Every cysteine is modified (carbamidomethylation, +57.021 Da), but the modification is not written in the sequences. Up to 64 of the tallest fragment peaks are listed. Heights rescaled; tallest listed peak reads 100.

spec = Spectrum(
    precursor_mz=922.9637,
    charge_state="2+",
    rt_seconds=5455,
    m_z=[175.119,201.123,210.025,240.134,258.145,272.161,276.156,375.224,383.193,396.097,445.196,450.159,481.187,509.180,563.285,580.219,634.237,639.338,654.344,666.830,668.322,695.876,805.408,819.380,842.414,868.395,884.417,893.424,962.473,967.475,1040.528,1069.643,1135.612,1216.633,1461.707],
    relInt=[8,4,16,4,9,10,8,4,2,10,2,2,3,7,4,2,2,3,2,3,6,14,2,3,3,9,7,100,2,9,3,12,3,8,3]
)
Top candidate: ALSLEDGPKELEGMVEK (highly likely)
Modified residues: none; Formula: C79H133N19O29S; Error: -5.9 ppm; Source protein: Complement C5 isoform X1 (c5, A0A1S3PRG9); Location: 303-319; Organism: Salmo salar; Precursor neutral mass: 1843.913 Da; Order not shown by the fragments: A1-S3, L4-D6, G7-E10, L11-E12, G13-M14, E16-K17
Assignments: 276.156 (y2); 375.224 (y3); 563.285 (y5); 805.408 (y7); 1216.633 (y11); 272.161 (b3); 1040.528 (b10); 258.145 (y2-H2O); 668.322 (b7-H2O)

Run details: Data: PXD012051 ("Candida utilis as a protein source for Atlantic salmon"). Taxon: Salmo salar. Experimental condition: material: blood plasma. For digestion, trypsin was used. Acquisition instrument: Q Exactive.